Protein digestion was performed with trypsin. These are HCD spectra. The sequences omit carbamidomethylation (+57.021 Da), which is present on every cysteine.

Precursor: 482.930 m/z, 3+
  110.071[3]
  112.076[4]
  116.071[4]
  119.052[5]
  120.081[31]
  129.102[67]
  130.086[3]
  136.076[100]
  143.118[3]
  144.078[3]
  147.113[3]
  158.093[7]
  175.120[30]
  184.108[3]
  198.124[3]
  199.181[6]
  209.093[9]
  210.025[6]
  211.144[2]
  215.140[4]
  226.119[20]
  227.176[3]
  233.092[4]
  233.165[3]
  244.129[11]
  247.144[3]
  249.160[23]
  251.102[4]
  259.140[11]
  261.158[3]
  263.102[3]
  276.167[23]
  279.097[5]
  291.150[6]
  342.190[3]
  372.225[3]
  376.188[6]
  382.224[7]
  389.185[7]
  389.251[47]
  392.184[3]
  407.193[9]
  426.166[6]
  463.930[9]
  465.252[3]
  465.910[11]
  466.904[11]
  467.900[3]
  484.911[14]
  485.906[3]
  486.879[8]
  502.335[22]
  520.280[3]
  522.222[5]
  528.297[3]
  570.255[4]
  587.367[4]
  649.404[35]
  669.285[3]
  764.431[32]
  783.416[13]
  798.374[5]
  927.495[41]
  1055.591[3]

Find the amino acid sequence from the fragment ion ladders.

Taking the precursor at m/z 482.930 with its charge of 3+, we get a neutral mass of 1445.768 Da.

We read the y series from the C-terminus, starting from water plus a proton (19.018):
y1 175.120: +156.102 = R
y2 276.167: +101.047 = T
y3 389.251: +113.084 = L/I
y4 502.335: +113.084 = L/I
y5 649.404: +147.069 = F
y6 764.431: +115.027 = D
y7 927.495: +163.064 = Y
y8 1055.591: +128.096 = K
MH+ minus the last y ion: 391.18 = residues not identified by this step

b fragments, read from the N-terminus, starting with one proton (1.007):
b 392.184: +391.177 = residues not identified by this step
b 520.280: +128.096 = K
b 798.374: +278.094 = a gap, perhaps D + Y, or F + M, or M + M(+15.99)

Partial sequence: [gap 391.177]KYDFLLTR. Each L may be isoleucine.

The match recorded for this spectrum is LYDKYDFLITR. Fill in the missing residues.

LYD accounts for the 391.177 gap (calc. 391.174).
Peptide mass: 1445.755 Da (calculated).

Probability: 90%
Peak assignments:
ion	m/z
imm F	120.081
imm Y	136.076
y1-NH3	158.093
y1	175.120
internal LI-CO	199.181
internal IT	215.140
internal LI	227.176
internal FL-CO	233.165
internal DK	244.129
a2	249.160
internal YD-CO	251.102
internal FL	261.158
internal DF	263.102
y2	276.167
internal YD	279.097
y3-NH3	372.225
internal DFL	376.188
y3	389.251
b3	392.184
internal YDK	407.193
internal YDF	426.166
y4	502.335
b4	520.280
internal DKYD	522.222
y8^2	528.297
internal YDKY	570.255
y5	649.404
y6	764.431
b6	798.374
y7	927.495
y8	1055.591